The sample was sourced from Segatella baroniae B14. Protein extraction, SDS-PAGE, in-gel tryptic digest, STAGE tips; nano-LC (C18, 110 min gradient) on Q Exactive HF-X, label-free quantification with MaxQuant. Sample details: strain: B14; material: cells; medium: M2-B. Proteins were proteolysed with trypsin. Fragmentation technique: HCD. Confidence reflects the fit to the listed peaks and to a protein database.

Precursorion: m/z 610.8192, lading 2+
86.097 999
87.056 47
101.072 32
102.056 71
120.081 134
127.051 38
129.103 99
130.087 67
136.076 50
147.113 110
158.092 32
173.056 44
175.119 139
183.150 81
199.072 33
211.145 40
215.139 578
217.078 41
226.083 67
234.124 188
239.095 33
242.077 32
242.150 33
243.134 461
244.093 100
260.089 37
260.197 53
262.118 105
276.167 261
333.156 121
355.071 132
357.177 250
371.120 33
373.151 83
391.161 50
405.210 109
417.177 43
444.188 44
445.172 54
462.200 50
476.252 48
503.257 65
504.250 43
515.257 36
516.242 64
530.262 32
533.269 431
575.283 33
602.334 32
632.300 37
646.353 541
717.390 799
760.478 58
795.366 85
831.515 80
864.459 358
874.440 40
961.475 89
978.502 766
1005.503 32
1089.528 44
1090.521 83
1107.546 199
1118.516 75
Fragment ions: y1 175.119, y2 276.167, y3 405.210, y4 533.269, y5 646.353, y6 717.390, y7 864.459, y8 978.502, y9 1107.546, b2 243.134, b3 357.177, b4 504.250, b5 575.283, y1-NH3 158.092, y4-H2O 515.257, y4-NH3 516.242, y8-NH3 961.475, y9-H2O 1089.528, y9-NH3 1090.521, a2 215.139, a4 476.252, int EN-H2O 226.083, int NF-CO 234.124, int IQ 242.150, int EN 244.093, int NF 262.118, int NFA 333.156, int ENF-H2O 373.151, int ENF 391.161, int ENFA 462.200, imm. L/I 86.097, imm. N 87.056, imm. Q 101.072, imm. E 102.056, imm. F 120.081
Putative peptide: IENFAIQETR
Estimated confidence: 99%
Theoretical neutral mass: 1219.6197 Da
Intensity explained: 82%
Backbone bonds with an ion: 9 of 9
Source protein: Galacturan 1,4-alpha-galacturonidase (PBR_0315, D8E089)
Taxon: Segatella baroniae